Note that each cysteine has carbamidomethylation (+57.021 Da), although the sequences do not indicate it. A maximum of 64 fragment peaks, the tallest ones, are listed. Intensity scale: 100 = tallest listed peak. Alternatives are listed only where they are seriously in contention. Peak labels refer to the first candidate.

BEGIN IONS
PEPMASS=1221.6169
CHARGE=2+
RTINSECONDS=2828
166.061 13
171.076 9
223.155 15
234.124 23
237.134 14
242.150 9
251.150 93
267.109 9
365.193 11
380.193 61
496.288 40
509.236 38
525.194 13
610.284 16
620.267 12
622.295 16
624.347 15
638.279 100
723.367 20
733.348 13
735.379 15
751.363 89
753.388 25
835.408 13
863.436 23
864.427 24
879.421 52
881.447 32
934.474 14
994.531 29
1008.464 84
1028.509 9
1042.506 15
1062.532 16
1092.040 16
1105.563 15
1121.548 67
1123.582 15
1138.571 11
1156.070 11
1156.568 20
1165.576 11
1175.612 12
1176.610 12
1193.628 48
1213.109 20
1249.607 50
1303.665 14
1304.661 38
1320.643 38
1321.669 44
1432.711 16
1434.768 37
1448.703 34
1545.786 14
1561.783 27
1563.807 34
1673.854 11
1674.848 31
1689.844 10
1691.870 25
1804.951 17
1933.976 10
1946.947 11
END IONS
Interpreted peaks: 496.29: y4, 624.35: y5 +Q, 753.39: y6 +E, 881.45: y7 +Q, 994.53: y8 +I, 1193.63: y10 +AQ, 1434.77: y12 +LQ, 1563.81: y13 +E, 1691.87: y14 +Q, 1804.95: y15 +I, 251.15: b2 +LH, 380.19: b3 +E, 509.24: b4 +E, 638.28: b5 +E, 751.36: b6 +I, 879.42: b7 +Q, 1008.46: b8 +E, 1121.55: b9 +L, 1249.61: b10 +Q, 1320.64: b11 +A, 1448.70: b12 +Q, 1561.78: b13 +I, 1689.84: b14 +Q, 1946.95: b16 +EQ, 1042.51: b17^2 +H, 1092.04: b18^2 +V, 1156.07: b19^2 +Q, 242.15: y2-H2O, 735.38: y6-H2O, 863.44: y7-H2O, 864.43: y7-NH3, 1105.56: y9-NH3, 1175.61: y10-H2O, 1176.61: y10-NH3, 1303.67: y11-H2O, 1304.66: y11-NH3, 1673.85: y14-H2O, 1674.85: y14-NH3, 1156.57: y19-NH3^2, 620.27: b5-H2O, 733.35: b6-H2O, 223.16: a2, 610.28: a5, 723.37: a6, 1213.11: precursor-NH3^2, 237.13: int(HV), 267.11: int(HE), 365.19: int(QHV), 525.19: int(HEEE)
Best hit: LHEEEIQELQAQIQEQHVQI
Reliability: very high, 99%
Modifications: none
Calculated mass: 2441.2187 Da
Precursor error: +0.2 ppm
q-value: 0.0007
Protein: Vimentin (VIM, P08670)
Taxon: Homo sapiens
Observed mass: 2441.219 Da
Peptide ends: one end was not made by the enzyme

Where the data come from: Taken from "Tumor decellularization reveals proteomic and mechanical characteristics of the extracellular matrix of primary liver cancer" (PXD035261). In terms of species, the sample is from Homo sapiens. The proteins had been digested by trypsin. These are HCD spectra acquired on Orbitrap Fusion Lumos.